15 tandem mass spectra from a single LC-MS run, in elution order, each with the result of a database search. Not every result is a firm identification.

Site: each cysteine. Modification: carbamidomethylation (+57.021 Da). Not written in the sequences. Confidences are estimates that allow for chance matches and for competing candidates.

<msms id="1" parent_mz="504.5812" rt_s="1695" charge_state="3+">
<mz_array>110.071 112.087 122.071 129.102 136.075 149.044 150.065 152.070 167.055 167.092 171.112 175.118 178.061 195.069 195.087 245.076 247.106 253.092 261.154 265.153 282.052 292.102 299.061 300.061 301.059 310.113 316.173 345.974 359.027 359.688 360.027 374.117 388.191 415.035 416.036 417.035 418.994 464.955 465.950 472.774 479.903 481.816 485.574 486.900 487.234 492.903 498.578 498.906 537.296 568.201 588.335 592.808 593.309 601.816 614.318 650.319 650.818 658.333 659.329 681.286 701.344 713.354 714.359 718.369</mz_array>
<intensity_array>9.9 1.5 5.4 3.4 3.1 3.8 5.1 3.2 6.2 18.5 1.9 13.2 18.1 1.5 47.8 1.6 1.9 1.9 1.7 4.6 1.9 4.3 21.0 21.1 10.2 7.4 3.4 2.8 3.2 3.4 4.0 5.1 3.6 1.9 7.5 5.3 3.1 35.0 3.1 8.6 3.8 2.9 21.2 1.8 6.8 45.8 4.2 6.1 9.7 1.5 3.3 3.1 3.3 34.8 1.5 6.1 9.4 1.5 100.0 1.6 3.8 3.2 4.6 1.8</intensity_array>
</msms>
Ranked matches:
1. GHDEELISHYRR 0.99
Molecular formula: C64H98N22O21 | Order not fixed by the main ion series: H9-R11
Matched peaks: 110.071 is H immonium, 112.087 is R-NH3 immonium, 136.075 is Y immonium, 167.092 is a2, 175.118 is y1, 195.087 is b2, 245.076 is int(DE), 253.092 is int(HD), 292.102 is b3-H2O, 310.113 is b3, 316.173 is y4++, 359.688 is y5++, 374.117 is int(DEE), 472.774 is y7++, 485.574 is y11+++, 498.578 is p-H2O+++, 498.906 is p-NH3+++, 537.296 is y8++, 568.201 is b5, 592.808 is y9-H2O++, 593.309 is y9-NH3++, 601.816 is y9++, 614.318 is y4-NH3, 650.319 is y10-H2O++, 650.818 is y10-NH3++, 659.329 is y10++, 681.286 is b6, 701.344 is y5-NH3, 718.369 is y5

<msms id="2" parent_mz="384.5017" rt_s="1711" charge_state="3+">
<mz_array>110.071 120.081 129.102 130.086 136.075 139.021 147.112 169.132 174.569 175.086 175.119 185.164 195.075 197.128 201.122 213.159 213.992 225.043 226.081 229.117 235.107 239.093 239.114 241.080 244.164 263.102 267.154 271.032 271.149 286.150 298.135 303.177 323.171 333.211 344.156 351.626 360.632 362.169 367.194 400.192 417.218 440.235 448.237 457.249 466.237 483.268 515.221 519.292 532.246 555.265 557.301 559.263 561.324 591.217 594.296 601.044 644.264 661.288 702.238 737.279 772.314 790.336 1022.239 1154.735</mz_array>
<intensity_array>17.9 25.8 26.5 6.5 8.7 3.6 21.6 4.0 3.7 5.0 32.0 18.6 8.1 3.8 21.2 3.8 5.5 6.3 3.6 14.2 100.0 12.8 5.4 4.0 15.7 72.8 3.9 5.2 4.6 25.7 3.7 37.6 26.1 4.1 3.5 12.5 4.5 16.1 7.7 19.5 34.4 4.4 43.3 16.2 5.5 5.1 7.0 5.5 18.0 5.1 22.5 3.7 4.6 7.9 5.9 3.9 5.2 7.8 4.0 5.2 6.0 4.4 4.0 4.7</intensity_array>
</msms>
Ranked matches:
1. DFVEEDNQR 0.99
Molecular formula: C47H70N14O20 | Order not fixed by the main ion series: D1-F2
Matched peaks: 120.081 is F immonium, 175.119 is y1, 201.122 is int(VE-CO), 229.117 is int(VE), 235.107 is a2, 263.102 is b2, 286.150 is y2-NH3, 303.177 is y2, 344.156 is b3-H2O, 362.169 is b3, 400.192 is y3-NH3, 417.218 is y3, 515.221 is y4-NH3, 532.246 is y4, 644.264 is y5-NH3, 661.288 is y5, 772.314 is y6-H2O, 790.336 is y6

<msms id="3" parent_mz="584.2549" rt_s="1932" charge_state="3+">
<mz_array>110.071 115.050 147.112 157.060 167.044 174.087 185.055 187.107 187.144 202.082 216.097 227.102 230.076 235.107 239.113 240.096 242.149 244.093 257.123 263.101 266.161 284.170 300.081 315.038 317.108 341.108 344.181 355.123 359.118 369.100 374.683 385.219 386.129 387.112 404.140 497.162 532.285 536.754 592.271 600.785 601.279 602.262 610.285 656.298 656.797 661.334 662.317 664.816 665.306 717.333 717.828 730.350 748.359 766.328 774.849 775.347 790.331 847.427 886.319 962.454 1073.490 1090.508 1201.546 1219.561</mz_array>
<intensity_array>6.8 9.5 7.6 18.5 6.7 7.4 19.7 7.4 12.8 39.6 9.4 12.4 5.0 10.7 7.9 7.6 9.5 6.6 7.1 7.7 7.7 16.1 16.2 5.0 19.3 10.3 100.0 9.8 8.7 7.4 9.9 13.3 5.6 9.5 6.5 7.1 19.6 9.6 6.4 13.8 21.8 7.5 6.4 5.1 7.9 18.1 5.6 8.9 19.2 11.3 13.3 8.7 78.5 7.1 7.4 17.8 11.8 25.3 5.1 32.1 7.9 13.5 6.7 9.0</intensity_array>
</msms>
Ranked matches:
1. SNDSQQ[Deamidated]QDVSEFTHK 0.85
2. SNDSQ[Deamidated]QQDVSEFTHK 0.10
3. SNDSQQQ[Deamidated]DVSEFTHK 0.05
Molecular formula: C71H107N21O31 | Order not fixed by the main ion series: S1-N2
Matched peaks for the first candidate: 110.071 is H immonium, 147.112 is y1, 174.087 is a2, 185.055 is b2-NH3, 187.107 is int(VS), 202.082 is b2, 216.097 is int(SQ), 230.076 is int(ND), 239.113 is int(TH), 244.093 is int(QD), 266.161 is y2-H2O, 284.170 is y2, 300.081 is b3-NH3, 317.108 is b3, 374.683 is y6++, 385.219 is y3, 386.129 is b4-H2O, 387.112 is b4-NH3, 404.140 is b4, 532.285 is y4, 536.754 is y9-H2O++, 601.279 is y10-H2O++, 610.285 is y10++, 661.334 is y5, 665.306 is y11-H2O++, 717.828 is y12++, 730.350 is y6-H2O, 748.359 is y6, 766.328 is y13-H2O++, 847.427 is y7, 886.319 is b8-H2O, 962.454 is y8, 1073.490 is y9-NH3, 1090.508 is y9, 1201.546 is y10-H2O, 1219.561 is y10

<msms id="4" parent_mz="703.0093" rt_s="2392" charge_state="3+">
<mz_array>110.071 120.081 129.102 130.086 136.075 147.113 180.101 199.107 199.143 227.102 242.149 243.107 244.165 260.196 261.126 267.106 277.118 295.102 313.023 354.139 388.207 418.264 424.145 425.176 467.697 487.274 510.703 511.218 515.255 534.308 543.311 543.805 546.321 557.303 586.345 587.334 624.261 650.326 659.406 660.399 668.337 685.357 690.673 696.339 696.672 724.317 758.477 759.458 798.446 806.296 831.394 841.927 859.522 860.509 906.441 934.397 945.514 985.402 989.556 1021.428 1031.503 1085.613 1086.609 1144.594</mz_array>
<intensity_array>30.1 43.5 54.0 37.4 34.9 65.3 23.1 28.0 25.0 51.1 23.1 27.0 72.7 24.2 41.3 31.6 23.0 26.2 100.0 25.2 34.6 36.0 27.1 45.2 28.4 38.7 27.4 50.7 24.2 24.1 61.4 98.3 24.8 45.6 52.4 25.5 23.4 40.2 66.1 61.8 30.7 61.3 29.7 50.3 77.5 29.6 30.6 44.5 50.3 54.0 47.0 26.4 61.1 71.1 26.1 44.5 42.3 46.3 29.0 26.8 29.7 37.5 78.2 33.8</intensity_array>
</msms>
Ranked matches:
1. ASHEHEDKSPETVLQSAIK selected as M+1 0.55
2. ASHEHEDKSPETVLQ[Deamidated]SAIK 0.35
Matched peaks for the first candidate: 110.071 is H immonium, 129.102 is y1-H2O, 130.086 is y1-NH3, 147.113 is y1, 260.196 is y2, 354.139 is int(SHE), 418.264 is y4, 425.176 is b4, 467.697 is b8++, 511.218 is b9++, 534.308 is y10-H2O++, 543.311 is y10++, 546.321 is y5, 624.261 is b11++, 659.406 is y6, 724.317 is b13++, 758.477 is y7, 806.296 is b7, 859.522 is y8, 934.397 is b8, 1021.428 is b9, 1085.613 is y10, 1086.609 is y10 M+1

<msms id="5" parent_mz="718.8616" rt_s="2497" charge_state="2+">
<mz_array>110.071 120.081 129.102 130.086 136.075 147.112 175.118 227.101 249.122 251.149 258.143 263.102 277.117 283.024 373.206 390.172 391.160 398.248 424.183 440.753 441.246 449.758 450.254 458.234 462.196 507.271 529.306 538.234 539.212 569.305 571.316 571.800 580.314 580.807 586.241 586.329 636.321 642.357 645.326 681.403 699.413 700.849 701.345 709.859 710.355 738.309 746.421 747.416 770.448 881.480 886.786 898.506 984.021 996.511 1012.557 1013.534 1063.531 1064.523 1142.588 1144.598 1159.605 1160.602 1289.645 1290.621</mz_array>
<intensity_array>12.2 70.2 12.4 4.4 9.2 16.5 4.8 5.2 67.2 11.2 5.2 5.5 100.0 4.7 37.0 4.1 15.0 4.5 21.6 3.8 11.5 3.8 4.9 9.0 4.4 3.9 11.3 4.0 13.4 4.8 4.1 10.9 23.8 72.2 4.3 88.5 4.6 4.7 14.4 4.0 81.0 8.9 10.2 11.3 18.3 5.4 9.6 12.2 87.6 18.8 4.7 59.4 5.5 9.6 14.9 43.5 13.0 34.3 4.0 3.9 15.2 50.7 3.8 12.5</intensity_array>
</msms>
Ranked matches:
1. FEFN[Deamidated]QALGRPEK 0.99
Molecular formula: C65H97N17O20 | Order not fixed by the main ion series: P10-E11
Matched peaks: 120.081 is F immonium, 129.102 is y1-H2O, 130.086 is y1-NH3, 147.112 is y1, 227.101 is int(PE), 249.122 is a2, 258.143 is y2-H2O, 263.102 is int(FN[Deamidated]), 277.117 is b2, 373.206 is y3, 391.160 is int(FN[Deamidated]Q), 398.248 is int(ALGR), 424.183 is b3, 440.753 is y8-H2O++, 441.246 is y8-NH3++, 449.758 is y8++, 462.196 is int(FN[Deamidated]QA), 507.271 is y9++, 529.306 is y4, 539.212 is b4, 569.305 is y5-NH3, 571.800 is y10-H2O++, 580.807 is y10++, 586.329 is y5, 636.321 is y11-H2O++, 645.326 is y11++, 681.403 is y6-H2O, 699.413 is y6, 709.859 is p-H2O++, 710.355 is p-H2O++ M+1, 738.309 is b6, 770.448 is y7, 881.480 is y8-NH3, 898.506 is y8, 996.511 is y9-NH3, 1013.534 is y9, 1142.588 is y10-H2O, 1160.602 is y10, 1289.645 is y11

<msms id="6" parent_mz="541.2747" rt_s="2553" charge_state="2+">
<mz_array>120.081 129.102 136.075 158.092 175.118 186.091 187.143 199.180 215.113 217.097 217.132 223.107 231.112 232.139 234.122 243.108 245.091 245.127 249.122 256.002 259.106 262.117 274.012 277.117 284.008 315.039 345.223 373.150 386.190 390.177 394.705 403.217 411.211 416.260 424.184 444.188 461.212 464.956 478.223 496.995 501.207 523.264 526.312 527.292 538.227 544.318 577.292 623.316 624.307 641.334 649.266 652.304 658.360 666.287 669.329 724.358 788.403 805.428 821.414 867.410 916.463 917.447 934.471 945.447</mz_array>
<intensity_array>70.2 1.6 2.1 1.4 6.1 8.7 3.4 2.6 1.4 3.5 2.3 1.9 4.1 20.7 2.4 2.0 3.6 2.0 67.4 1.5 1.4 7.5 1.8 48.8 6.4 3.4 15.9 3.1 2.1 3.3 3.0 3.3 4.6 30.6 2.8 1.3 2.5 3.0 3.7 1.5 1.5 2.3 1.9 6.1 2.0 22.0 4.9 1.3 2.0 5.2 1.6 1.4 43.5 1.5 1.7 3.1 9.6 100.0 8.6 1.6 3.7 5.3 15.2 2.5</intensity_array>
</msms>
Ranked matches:
1. FEFNQALGR 0.99
Molecular formula: C49H72N14O14 | Order not fixed by the main ion series: none
Matched peaks: 120.081 is F immonium, 158.092 is y1-NH3, 175.118 is y1, 215.113 is y2-NH3, 232.139 is y2, 234.122 is int(FN-CO), 243.108 is int(NQ), 249.122 is a2, 259.106 is b2-H2O, 262.117 is int(FN), 277.117 is b2, 345.223 is y3, 390.177 is int(FNQ), 394.705 is y7-NH3++, 403.217 is y7++, 416.260 is y4, 424.184 is b3, 461.212 is int(FNQA), 527.292 is y5-NH3, 538.227 is b4, 544.318 is y5, 641.334 is y6-NH3, 658.360 is y6, 666.287 is b5, 788.403 is y7-NH3, 805.428 is y7, 916.463 is y8-H2O, 917.447 is y8-NH3, 934.471 is y8

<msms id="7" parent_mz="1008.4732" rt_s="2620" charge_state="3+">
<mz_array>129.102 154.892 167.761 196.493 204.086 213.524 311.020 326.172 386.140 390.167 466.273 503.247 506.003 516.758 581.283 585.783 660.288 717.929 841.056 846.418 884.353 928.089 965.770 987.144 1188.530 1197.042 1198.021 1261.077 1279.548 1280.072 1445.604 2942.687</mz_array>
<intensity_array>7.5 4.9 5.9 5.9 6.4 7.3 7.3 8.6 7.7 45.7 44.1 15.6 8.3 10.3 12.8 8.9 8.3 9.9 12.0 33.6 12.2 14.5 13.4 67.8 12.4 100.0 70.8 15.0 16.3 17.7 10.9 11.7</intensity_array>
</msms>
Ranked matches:
1. LEM[Oxidation]IKPEEVNLEEYEEWHQDYRK 0.90
Molecular formula: C134H199N33O45S | Order not fixed by the main ion series: L1-M3, P6-E15, H18-D20, Y21-K23
Matched peaks: 129.102 is y1-H2O, 390.167 is b3, 466.273 is y3, 503.247 is b4, 516.758 is y7++, 581.283 is y8++, 846.418 is y6, 1188.530 is y18-NH3++, 1197.042 is y18++, 1261.077 is y19++, 1279.548 is b20++

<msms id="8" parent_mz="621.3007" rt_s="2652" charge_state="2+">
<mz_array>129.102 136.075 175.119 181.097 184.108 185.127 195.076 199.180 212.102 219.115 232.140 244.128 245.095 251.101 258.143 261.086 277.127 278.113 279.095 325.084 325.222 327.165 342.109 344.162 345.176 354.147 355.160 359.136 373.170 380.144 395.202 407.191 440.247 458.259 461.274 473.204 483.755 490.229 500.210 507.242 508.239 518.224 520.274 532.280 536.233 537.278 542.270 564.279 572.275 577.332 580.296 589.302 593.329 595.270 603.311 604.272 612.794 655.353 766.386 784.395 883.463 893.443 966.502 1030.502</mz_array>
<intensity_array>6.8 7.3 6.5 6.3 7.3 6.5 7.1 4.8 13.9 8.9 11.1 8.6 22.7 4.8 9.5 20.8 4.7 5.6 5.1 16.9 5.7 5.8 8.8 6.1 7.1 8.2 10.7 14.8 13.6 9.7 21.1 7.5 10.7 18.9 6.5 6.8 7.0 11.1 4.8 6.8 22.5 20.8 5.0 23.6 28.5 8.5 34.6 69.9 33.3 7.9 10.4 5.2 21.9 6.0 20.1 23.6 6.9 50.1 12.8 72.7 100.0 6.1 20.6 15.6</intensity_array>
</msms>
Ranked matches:
1. NPM[Oxidation]VELFYGR 0.99
Molecular formula: C56H84N14O16S | Order not fixed by the main ion series: none
Matched peaks: 136.075 is Y immonium, 175.119 is y1, 184.108 is a2, 195.076 is b2-NH3, 212.102 is b2, 232.140 is y2, 245.095 is int(PM[Oxidation]), 342.109 is b3-NH3, 344.162 is int(PM[Oxidation]V), 359.136 is b3, 395.202 is y3, 473.204 is int(PM[Oxidation]VE), 507.242 is y8-NH3++, 532.280 is y9-CH4SO++, 542.270 is y4, 564.279 is y9++, 589.302 is p-CH4SO++, 655.353 is y5, 766.386 is y6-H2O, 784.395 is y6, 883.463 is y7, 966.502 is y8-CH4SO, 1030.502 is y8

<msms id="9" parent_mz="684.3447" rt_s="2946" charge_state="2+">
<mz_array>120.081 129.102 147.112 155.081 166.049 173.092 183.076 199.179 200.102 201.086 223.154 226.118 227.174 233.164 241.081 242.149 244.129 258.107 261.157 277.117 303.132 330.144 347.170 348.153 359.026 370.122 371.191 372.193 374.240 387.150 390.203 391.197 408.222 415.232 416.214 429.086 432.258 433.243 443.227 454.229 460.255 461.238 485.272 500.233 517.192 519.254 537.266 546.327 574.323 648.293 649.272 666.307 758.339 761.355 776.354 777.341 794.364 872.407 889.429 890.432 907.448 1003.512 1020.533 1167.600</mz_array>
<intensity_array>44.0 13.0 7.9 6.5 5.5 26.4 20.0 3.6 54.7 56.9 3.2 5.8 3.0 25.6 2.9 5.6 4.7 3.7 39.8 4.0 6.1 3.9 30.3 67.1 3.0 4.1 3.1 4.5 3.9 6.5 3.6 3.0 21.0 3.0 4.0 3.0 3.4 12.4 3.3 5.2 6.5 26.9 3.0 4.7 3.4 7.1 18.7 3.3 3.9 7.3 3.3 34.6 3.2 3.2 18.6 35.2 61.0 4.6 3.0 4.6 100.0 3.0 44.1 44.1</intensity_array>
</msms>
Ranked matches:
1. AQ[Deamidated]FLIQEEFNK 0.99
Molecular formula: C63H94N14O20 | Order not fixed by the main ion series: A1-Q2
Matched peaks: 120.081 is F immonium, 129.102 is y1-H2O, 147.112 is y1, 173.092 is a2, 183.076 is b2-H2O, 199.179 is int(LI-CO), 201.086 is b2, 227.174 is int(LI), 242.149 is int(IQ), 244.129 is y2-NH3, 258.107 is int(QE), 261.157 is y2, 277.117 is int(Q[Deamidated]F), 330.144 is b3-H2O, 348.153 is b3, 371.191 is int(IQE), 374.240 is int(FLI), 387.150 is int(QEE), 390.203 is int(Q[Deamidated]FL), 391.197 is y3-NH3, 408.222 is y3, 433.243 is a4, 443.227 is b4-H2O, 454.229 is y7++, 461.238 is b4, 500.233 is int(IQEE), 519.254 is y4-H2O, 537.266 is y4, 546.327 is a5, 574.323 is b5, 648.293 is y5-H2O, 666.307 is y5, 776.354 is y6-H2O, 777.341 is y6-NH3, 794.364 is y6, 907.448 is y7, 1003.512 is y8-NH3, 1020.533 is y8, 1167.600 is y9

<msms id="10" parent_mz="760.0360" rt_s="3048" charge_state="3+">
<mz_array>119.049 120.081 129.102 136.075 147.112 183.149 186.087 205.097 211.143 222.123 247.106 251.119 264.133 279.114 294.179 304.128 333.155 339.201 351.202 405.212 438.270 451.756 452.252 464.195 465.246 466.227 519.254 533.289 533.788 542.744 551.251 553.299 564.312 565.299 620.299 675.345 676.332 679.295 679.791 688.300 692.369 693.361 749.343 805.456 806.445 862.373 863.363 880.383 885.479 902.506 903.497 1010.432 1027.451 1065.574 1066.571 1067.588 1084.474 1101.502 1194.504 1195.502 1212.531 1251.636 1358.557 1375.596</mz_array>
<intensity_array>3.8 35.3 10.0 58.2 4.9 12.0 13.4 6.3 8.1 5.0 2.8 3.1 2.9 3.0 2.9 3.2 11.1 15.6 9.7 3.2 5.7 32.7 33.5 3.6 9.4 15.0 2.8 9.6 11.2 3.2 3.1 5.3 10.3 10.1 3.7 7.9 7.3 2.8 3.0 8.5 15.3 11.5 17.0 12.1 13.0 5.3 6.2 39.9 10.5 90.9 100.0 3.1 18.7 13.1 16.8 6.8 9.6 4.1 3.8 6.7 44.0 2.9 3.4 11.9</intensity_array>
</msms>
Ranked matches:
1. KFENTEMFGQYPLQVNGFK selected as M+1 0.90
Molecular formula: C105H153N25O30S | Order not fixed by the main ion series: K1-E3
Matched peaks: 120.081 is F immonium, 129.102 is y1-H2O, 136.075 is Y immonium, 147.112 is y1, 183.149 is int(PL-CO), 186.087 is int(GQ), 205.097 is int(FG), 211.143 is int(PL), 251.119 is int(MF-CO), 279.114 is int(MF), 294.179 is y2, 333.155 is int(FGQ), 339.201 is int(PLQ), 351.202 is y3, 405.212 is b3, 438.270 is int(PLQV), 451.756 is y8++, 464.195 is int(MFGQ), 465.246 is y4, 519.254 is b4, 533.289 is y9++, 533.788 is y9++ M+1, 542.744 is b9++, 564.312 is y5, 620.299 is b5, 675.345 is y6-NH3, 679.295 is b11-H2O++, 679.791 is b11-NH3++, 688.300 is b11++, 692.369 is y6, 749.343 is b6, 805.456 is y7, 862.373 is b7-H2O, 863.363 is b7-NH3, 880.383 is b7, 885.479 is y8-NH3, 902.506 is y8, 1010.432 is b8-NH3, 1027.451 is b8, 1065.574 is y9, 1066.571 is y9 M+1, 1084.474 is b9, 1195.502 is b10-NH3, 1212.531 is b10, 1358.557 is b11-NH3, 1375.596 is b11

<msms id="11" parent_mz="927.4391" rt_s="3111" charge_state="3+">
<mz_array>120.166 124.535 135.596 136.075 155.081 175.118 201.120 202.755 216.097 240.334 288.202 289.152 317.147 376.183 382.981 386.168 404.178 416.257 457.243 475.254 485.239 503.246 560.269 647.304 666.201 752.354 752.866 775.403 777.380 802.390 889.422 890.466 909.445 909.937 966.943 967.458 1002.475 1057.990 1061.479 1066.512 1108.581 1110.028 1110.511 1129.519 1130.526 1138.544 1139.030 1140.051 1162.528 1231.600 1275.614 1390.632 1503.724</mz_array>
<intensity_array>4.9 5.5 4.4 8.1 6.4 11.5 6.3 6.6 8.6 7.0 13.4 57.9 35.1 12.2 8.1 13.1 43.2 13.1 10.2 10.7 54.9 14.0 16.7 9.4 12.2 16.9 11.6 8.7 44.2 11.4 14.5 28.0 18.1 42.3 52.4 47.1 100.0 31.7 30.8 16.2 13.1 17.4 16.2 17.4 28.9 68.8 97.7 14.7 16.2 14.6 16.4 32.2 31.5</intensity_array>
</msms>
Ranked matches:
1. [Acetyl]-YISVGSQADTNVIDLTGDDKDDLQR 0.99
Molecular formula: C116H186N32O47 | Order not fixed by the main ion series: Y1-I2, S3-V4, T10-V12, G17-D18, D19-D22, L23-Q24
Matched peaks: 136.075 is Y immonium, 175.118 is y1, 201.120 is int(IS), 216.097 is int(SQ), 416.257 is y3, 752.354 is y13++, 777.380 is b7, 889.422 is y7, 909.445 is y16++, 966.943 is y17++, 1002.475 is y18++, 1057.990 is y19-NH3++, 1061.479 is y9, 1066.512 is y19++, 1110.028 is y20++, 1129.519 is y21-H2O++, 1138.544 is y21++, 1162.528 is y10, 1231.600 is y23++, 1275.614 is y11, 1390.632 is y12, 1503.724 is y13

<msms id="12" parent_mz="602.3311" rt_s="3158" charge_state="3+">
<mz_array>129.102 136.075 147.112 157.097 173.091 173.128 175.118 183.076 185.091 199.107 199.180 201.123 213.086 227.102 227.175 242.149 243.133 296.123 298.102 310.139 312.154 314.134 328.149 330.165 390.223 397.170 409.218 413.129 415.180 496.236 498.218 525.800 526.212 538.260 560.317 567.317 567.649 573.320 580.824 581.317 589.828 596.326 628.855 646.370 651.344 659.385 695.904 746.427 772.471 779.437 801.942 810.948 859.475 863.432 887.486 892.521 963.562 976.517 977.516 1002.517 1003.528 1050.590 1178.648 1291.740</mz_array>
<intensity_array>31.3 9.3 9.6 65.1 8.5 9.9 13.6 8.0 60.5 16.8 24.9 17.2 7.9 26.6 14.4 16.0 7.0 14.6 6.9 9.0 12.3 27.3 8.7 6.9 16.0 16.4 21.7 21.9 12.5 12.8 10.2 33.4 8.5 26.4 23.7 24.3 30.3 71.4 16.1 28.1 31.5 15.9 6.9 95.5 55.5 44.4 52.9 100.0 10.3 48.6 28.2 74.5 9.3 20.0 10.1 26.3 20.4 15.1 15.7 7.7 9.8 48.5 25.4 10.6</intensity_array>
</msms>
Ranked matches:
1. SPETVLQSAIKLEYAR 0.99
Molecular formula: C80H133N21O26 | Order not fixed by the main ion series: Y14-A15
Matched peaks: 136.075 is Y immonium, 157.097 is a2, 173.128 is int(TV-CO), 175.118 is y1, 185.091 is b2, 199.107 is int(PE-CO), 201.123 is int(TV), 227.102 is int(PE), 242.149 is int(LQ), 243.133 is int(LE), 296.123 is b3-H2O, 310.139 is int(PET-H2O), 312.154 is int(ETV-H2O), 314.134 is b3, 328.149 is int(PET), 330.165 is int(ETV), 390.223 is y6++, 397.170 is b4-H2O, 409.218 is y3, 415.180 is b4, 496.236 is b5-H2O, 525.800 is y9++, 538.260 is y4, 573.320 is y15+++, 580.824 is y10-H2O++, 581.317 is y10-NH3++, 589.828 is y10++, 596.326 is p-H2O+++, 646.370 is y11++, 651.344 is y5, 695.904 is y12++, 746.427 is y13++, 779.437 is y6, 801.942 is y14-H2O++, 810.948 is y14++, 859.475 is y15++, 892.521 is y7, 963.562 is y8, 1050.590 is y9, 1178.648 is y10, 1291.740 is y11

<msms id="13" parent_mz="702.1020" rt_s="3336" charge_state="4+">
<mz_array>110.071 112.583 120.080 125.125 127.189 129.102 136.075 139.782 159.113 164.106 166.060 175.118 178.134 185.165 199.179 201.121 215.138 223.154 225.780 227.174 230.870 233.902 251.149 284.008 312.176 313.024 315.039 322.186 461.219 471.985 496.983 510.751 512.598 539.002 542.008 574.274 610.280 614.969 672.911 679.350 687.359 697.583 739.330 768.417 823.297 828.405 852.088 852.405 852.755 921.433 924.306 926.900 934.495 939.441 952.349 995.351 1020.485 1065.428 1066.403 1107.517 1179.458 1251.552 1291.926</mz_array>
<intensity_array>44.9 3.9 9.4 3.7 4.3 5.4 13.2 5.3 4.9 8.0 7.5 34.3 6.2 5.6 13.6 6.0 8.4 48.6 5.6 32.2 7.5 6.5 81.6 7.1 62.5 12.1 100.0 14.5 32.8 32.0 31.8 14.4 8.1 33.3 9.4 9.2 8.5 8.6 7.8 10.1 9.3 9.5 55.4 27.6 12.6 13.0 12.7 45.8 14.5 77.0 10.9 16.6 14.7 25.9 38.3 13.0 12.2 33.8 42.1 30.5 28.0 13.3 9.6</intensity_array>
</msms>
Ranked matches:
1. LHAVLVHEGQANAGHYWAYIFDHR selected as M+1 0.90
Molecular formula: C130H182N38O33 | Order not fixed by the main ion series: L1-H2, V4-Y16, W17-Y19, F21-D22
Matched peaks: 110.071 is H immonium, 120.080 is F immonium, 136.075 is Y immonium, 175.118 is y1, 223.154 is a2, 251.149 is b2, 312.176 is y2, 322.186 is b3, 574.274 is y4, 687.359 is y5, 697.583 is p-NH3++++, 828.405 is y21+++, 852.088 is y22+++, 852.405 is y14-NH3++, 1107.517 is y8

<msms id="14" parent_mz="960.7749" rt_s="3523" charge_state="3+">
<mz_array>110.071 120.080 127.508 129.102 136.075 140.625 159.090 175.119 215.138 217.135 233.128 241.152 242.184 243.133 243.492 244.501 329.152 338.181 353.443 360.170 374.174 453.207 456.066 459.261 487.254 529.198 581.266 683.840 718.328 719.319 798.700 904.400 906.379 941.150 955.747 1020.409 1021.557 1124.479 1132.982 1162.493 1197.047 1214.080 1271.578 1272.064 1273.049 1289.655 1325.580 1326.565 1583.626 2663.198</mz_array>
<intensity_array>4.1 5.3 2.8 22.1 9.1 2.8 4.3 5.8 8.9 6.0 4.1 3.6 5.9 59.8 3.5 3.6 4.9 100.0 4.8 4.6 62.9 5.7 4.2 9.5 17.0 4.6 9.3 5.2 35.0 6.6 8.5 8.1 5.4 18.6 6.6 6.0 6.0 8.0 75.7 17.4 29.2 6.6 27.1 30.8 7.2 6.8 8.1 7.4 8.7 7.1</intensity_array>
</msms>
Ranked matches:
1. LEMIKPEEVNLEEYEEWHQDYR selected as M+1 0.90
Molecular formula: C128H187N31O43S | Order not fixed by the main ion series: L1-E2, P6-L11
Matched peaks: 110.071 is H immonium, 136.075 is Y immonium, 159.090 is W immonium, 175.119 is y1, 215.138 is a2, 242.184 is int(IK), 243.133 is b2, 338.181 is y2, 374.174 is b3, 453.207 is y3, 459.261 is a4, 487.254 is b4, 581.266 is y4, 718.328 is y5, 904.400 is y6, 1124.479 is y17-NH3++, 1132.982 is y17++, 1162.493 is y8, 1197.047 is y18++, 1214.080 is b19++, 1271.578 is b20++, 1325.580 is y9, 1583.626 is y11

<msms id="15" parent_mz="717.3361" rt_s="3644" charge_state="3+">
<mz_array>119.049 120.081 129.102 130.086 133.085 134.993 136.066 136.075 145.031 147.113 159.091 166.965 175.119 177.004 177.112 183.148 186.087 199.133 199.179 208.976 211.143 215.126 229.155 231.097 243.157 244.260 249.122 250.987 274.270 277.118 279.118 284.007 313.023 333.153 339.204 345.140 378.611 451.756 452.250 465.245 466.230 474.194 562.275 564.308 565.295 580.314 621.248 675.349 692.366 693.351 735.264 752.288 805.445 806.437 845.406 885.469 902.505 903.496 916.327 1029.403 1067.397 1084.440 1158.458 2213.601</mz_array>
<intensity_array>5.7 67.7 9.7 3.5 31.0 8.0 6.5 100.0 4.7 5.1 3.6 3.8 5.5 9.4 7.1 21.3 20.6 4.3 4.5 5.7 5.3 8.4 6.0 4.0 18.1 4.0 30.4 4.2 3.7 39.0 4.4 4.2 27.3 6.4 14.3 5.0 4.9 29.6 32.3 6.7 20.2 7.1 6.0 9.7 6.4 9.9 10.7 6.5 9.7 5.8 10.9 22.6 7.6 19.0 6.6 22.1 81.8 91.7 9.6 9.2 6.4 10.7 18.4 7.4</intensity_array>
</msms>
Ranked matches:
1. FENTEMFGQYPLQVN[Deamidated]GFK 0.90
2. FENTEMFGQYPLQVNGFK selected as M+1 0.05
Molecular formula: C99H140N22O30S | Order not fixed by the main ion series: F1-E2, N3-E5, F7-Q9, N15-F17
Matched peaks for the first candidate: 120.081 is F immonium, 129.102 is y1-H2O, 130.086 is y1-NH3, 136.075 is Y immonium, 147.113 is y1, 183.148 is int(PL-CO), 186.087 is int(GQ), 211.143 is int(PL), 231.097 is int(TE), 249.122 is a2, 277.118 is b2, 279.118 is int(MF), 333.153 is int(FGQ), 339.204 is int(PLQ), 345.140 is int(ENT), 452.250 is y8++, 466.230 is y4, 474.194 is b4-H2O, 565.295 is y5, 621.248 is b5, 693.351 is y6, 735.264 is b6-NH3, 752.288 is b6, 806.437 is y7, 903.496 is y8, 1067.397 is b9-NH3, 1084.440 is b9

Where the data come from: Sample species: Homo sapiens. The digest was prepared with trypsin. The data were collected using HCD fragmentation.